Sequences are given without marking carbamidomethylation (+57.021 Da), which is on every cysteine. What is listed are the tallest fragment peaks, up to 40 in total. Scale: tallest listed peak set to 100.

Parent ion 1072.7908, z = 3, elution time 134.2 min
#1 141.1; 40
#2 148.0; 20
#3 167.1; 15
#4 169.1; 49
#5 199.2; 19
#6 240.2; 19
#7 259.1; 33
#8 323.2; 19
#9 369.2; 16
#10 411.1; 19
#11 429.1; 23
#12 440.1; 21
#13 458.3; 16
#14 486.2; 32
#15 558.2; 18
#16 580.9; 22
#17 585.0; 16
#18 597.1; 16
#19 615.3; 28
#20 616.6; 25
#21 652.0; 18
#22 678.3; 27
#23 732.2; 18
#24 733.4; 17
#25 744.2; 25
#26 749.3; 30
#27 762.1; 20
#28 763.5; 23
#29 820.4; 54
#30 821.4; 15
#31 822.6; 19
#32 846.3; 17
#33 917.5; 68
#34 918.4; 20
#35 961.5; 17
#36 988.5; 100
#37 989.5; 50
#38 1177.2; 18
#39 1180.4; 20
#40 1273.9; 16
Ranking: {"APPPKEEPAAPTSTATNMFSALM(+15.99)GES(+79.97)DDEE": "about even", "APPPKEEPAAPTSTATNMFS(+79.97)ALM(+15.99)GESDDEE": "less likely", "APPPKEEPAAPTS(+79.97)TATNMFSALM(+15.99)GESDDEE": "less likely", "APPPKEEPAAPT(+79.97)STATNMFSALM(+15.99)GESDDEE": "less likely"}
Peak labels (top candidate):
mz,ion
148.0,y1
169.1,b2
749.3,b7
846.3,b8
917.5,b9
988.5,b10
259.1,y2-H2O
1180.4,y11-H3PO4
141.1,a2
961.5,b19-NH3^2 or b19-H2O^2
918.4,b9 13C
989.5,b10 13C

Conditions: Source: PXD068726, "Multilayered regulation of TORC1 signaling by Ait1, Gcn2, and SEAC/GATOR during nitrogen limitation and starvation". The sample was taken from Saccharomyces cerevisiae. Enzyme: trypsin. These spectra were measured on Orbitrap Fusion Lumos. Fragment masses are of low resolution, good to about 0.5 m/z.